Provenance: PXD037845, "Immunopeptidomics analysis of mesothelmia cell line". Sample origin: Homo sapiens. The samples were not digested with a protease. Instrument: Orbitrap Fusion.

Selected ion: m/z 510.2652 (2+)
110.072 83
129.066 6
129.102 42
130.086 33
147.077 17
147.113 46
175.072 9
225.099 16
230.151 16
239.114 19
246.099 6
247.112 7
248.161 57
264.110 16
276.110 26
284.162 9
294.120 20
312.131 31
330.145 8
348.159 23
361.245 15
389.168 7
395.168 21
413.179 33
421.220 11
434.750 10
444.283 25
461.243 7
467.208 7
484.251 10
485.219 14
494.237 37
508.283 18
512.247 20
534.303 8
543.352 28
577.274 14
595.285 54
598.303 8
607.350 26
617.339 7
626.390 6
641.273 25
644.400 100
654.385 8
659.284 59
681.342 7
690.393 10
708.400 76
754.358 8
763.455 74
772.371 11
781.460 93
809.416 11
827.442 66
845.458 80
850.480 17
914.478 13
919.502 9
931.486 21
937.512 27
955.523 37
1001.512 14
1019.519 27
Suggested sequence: SSHTVM(ox)ITK (99%)
PTMs: oxidation on M6; Formula: C42H74N12O15S; Precursor error: +4.0 ppm; Matched intensity: 79%; Bond coverage: 7 of 8; Protein's organism: Homo sapiens; Residues the ladder does not order: none
Explained peaks: y1+ = 147.113; y2+ = 248.161; y3+ = 361.245; y4+ = 508.283; y5+ = 607.350; y6+ = 708.400; y7+ = 845.458; b2+ = 175.072; b3+ = 312.131; b4+ = 413.179; b5+ = 512.247; b6+ = 659.284; b6++ = 330.145; b7+ = 772.371; y1-H2O+ = 129.102; y1-NH3+ = 130.086; y2-H2O+ = 230.151; y4-CH4SO+ = 444.283; y5-CH4SO+ = 543.352; y6-CH4SO+ = 644.400; y6-H2O+ = 690.393; y7-CH4SO+ = 781.460; y7-H2O+ = 827.442; y8-H2O+ = 914.478; b3-H2O+ = 294.120; b4-H2O+ = 395.168; b5-H2O+ = 494.237; b6-CH4SO+ = 595.285; b6-H2O+ = 641.273; b7-H2O+ = 754.358; b8-CH4SO+ = 809.416; a2+ = 147.077; a5+ = 484.251; precursor+ = 1019.519; int(SH) = 225.099; int(HT) = 239.114; int(VM(ox)) = 247.112; int(TVM(ox)) = 348.159; int(TVM(ox)I) = 461.243; int(HTVM(ox)) = 485.219; imm. H = 110.072